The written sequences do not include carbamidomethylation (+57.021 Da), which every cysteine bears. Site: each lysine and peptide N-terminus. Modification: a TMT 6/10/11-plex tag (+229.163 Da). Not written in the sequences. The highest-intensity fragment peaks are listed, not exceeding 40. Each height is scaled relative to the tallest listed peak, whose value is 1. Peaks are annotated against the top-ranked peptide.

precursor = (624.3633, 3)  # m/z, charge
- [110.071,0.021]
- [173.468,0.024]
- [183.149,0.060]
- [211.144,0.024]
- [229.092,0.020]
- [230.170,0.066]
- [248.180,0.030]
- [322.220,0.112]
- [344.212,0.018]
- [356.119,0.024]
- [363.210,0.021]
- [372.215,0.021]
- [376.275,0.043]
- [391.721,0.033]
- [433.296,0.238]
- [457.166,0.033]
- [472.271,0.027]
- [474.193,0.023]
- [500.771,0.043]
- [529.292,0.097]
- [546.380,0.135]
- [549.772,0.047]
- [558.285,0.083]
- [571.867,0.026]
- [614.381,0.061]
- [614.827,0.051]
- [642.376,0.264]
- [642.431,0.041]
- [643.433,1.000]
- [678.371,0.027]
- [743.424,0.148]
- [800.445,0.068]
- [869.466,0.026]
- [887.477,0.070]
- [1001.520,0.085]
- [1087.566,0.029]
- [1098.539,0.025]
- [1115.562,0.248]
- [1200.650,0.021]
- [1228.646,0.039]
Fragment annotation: y1+ +K (376.275); y2+ +G (433.296); y3+ +L (546.380); y4+ +P (643.433); y4++ (322.220); b1+ +N (344.212); b2+ +Q (472.271); b3+ +G (529.292); b4+ +I (642.376); b5+ +T (743.424); b6+ +G (800.445); b7+ +S (887.477); b8+ +N (1001.520); b9+ +N (1115.562); b10+ +I (1228.646); b7-H2O+ (869.466); b9-NH3+ (1098.539); a4+ (614.381); a9+ (1087.566); a10+ (1200.650); internal-IP-CO (183.149); internal-IP (211.144); internal-NN (229.092); intact tag (230.170)
Candidate: NQGITGSNNIPLGK, probability 99%
Elemental formula: C75[13C]8H141N21[15N]2O25 | Mass error: +0.1 ppm | Explained intensity: 84% | Bond coverage: 13 of 13 | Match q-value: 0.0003 | Source protein: Branchpoint-bridging protein (CTHT_0068240, G0SH06) | Position in protein: 5-18 | Taxon: Chaetomium thermophilum | Measured neutral mass: 1870.068 Da | Residues the ladder does not order: none

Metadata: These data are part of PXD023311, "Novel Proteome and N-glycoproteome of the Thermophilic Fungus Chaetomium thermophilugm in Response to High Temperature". The sample comes from Thermochaetoides thermophila. Recorded for this sample: strain: CGMCC 3.17990; material: mycelium; medium: CCM medium; time: 3 days growth; temperature: 30, 50 and 55 °C mixed in one TMT set; fraction: 17. Protease: trypsin. For these measurements the instrument was Q Exactive Plus and fragmentation was done by HCD.